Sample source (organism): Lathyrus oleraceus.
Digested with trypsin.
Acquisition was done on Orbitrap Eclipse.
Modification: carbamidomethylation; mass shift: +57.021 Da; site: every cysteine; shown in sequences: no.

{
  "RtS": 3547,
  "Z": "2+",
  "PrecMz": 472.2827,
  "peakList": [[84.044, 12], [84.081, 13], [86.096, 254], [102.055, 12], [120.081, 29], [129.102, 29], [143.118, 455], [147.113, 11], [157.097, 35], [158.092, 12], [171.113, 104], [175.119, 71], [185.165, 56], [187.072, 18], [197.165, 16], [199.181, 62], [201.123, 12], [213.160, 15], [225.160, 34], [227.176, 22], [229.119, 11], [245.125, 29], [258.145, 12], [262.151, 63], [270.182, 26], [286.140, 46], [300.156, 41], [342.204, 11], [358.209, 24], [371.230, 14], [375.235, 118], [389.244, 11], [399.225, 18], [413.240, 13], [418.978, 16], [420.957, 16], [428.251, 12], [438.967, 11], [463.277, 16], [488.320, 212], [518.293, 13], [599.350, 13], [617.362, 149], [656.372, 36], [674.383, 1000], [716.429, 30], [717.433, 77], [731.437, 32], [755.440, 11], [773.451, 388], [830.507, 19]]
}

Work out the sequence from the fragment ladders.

Precursor at m/z 472.2827 and 2+, hence neutral mass 942.551 Da.

y series | from C-terminus | start H2O + H+ (19.018):
y1 175.119: +156.101 = R
y2 262.151: +87.032 = S
y3 375.235: +113.084 = L/I
y4 488.320: +113.085 = L/I
y5 617.362: +129.042 = E
y6 674.383: +57.021 = G
y7 773.451: +99.068 = V
MH+ minus the last y ion: 170.11 = maybe A + V, or G + L/I; order not shown

Take a proton (1.007) as the start and read the b series from the N-terminus:
b2 171.113: +170.106 = maybe A + V, or G + L/I; order not shown
b3 270.182: +99.069 = V

From these steps alone: [170.106]VGELLSR. Each L may be isoleucine.

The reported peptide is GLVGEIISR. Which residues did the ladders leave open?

170.106 = GL (calculated 170.106)
The whole peptide comes to 942.550 Da, against 942.551 measured.

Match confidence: 99%
Ion assignments: {"175.119": "y1", "262.151": "y2", "375.235": "y3", "488.320": "y4", "617.362": "y5", "674.383": "y6", "773.451": "y7", "171.113": "b2", "270.182": "b3", "158.092": "y1-NH3", "245.125": "y2-NH3", "358.209": "y3-NH3", "599.350": "y5-H2O", "656.372": "y6-H2O", "755.440": "y7-H2O", "143.118": "a2", "463.277": "p-H2O^2", "129.102": "int(VG-CO)", "157.097": "int(VG)", "185.165": "int(LV-CO)", "187.072": "int(GE)", "199.181": "int(II-CO)", "201.123": "int(IS)", "213.160": "int(LV)", "227.176": "int(II)", "286.140": "int(VGE)", "300.156": "int(GEI)", "399.225": "int(LVGE)", "413.240": "int(GEII)", "84.044": "imm(E-H2O)", "86.096": "imm(L/I)", "102.055": "imm(E)"}